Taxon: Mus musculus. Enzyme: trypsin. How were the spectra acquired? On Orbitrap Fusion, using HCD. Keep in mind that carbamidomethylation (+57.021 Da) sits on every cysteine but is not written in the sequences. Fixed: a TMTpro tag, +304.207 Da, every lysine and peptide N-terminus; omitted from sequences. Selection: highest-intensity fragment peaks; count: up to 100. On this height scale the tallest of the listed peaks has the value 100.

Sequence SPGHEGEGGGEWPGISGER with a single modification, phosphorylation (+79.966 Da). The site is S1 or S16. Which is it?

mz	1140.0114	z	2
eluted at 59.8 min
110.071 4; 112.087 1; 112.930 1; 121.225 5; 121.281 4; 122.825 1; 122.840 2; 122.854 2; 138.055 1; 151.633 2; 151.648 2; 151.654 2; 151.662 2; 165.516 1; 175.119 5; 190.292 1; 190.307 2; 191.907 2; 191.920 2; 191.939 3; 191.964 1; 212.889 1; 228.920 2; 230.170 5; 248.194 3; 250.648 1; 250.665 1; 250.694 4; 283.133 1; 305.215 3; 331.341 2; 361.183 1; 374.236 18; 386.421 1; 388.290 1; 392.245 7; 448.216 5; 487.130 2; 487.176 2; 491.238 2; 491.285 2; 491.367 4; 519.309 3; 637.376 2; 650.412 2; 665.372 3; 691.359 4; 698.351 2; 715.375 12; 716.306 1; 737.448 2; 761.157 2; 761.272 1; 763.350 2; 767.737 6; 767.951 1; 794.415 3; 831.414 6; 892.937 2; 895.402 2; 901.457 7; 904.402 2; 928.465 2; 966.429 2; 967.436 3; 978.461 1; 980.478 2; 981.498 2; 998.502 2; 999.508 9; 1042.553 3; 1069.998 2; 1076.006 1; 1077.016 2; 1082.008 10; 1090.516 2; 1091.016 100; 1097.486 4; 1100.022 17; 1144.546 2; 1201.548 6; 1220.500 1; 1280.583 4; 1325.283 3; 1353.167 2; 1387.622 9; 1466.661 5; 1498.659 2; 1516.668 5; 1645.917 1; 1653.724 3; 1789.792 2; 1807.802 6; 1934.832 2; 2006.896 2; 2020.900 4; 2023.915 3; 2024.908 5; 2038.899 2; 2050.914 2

Agreement with y7 at 715.375, y8 at 901.457 and y14 at 1387.622 is found for S1 but not for S16. site: S1 | peptide: S[Phospho]PGHEGEGGGEWPGISGER.

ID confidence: near certain
Assignments: 110.071 imm H | 112.087 imm R-NH3 | 175.119 y1 | 305.215 cleaved tag | 361.183 y3 | 448.216 y4 | 665.372 b4-H3PO4 | 698.351 y7-NH3 | 715.375 y7 | 763.350 b4 | 794.415 b5-H3PO4 | 895.402 y18-H2O(2+) | 901.457 y8 | 904.402 y18(2+) | 980.478 b7-H3PO4 | 1091.016 p-H3PO4(2+) | 1144.546 y11 | 1201.548 y12 | 1280.583 b11-H3PO4 | 1387.622 y14 | 1466.661 b12-H3PO4 | 1498.659 y15-H2O | 1516.668 y15 | 1653.724 y16 | 1789.792 y18-H2O | 1807.802 y18 | 2006.896 b18-H3PO4